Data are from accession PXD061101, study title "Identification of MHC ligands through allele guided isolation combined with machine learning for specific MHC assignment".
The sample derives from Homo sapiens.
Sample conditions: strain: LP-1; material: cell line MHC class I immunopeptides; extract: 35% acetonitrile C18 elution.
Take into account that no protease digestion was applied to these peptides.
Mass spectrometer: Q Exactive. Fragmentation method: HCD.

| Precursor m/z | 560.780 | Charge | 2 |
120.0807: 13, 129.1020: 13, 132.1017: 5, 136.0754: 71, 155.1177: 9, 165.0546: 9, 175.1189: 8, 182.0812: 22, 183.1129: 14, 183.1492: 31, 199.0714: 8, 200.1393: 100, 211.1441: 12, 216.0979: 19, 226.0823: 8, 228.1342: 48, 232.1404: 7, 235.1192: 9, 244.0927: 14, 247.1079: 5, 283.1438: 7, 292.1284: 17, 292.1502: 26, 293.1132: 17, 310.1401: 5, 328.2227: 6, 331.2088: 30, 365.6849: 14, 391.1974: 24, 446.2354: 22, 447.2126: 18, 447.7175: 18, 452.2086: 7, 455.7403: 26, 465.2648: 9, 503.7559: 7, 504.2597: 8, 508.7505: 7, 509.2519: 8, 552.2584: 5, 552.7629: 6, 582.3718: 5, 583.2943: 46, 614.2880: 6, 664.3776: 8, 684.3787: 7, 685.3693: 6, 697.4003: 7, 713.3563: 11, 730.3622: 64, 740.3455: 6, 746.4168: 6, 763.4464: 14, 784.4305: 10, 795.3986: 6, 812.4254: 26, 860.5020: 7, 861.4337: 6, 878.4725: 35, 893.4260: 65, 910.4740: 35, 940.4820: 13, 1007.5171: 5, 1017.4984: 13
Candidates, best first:
1. NLYFHDVGR (confidence 99%)
Chemical formula: C51H73N15O14 | Explained intensity: 53% | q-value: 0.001 | Source protein: Transmembrane protein 243 (TMEM243, Q9BU79) | Position in protein: 110-118 | Measured neutral mass: 1119.545 Da
What each peak is: y1 175.1189; y2 232.1404; y3 331.2088; y4 446.2354; y5 583.2943; y5^2+ 292.1502; y6 730.3622; y6^2+ 365.6849; y7 893.4260; y7^2+ 447.2126; y8^2+ 503.7559; b2 228.1342; b3 391.1974; y5-H2O^2+ 283.1438; a2 200.1393; Imm-F 120.0807; Imm-Y 136.0754; y7^2+ isotope 447.7175; y8^2+ isotope 504.2597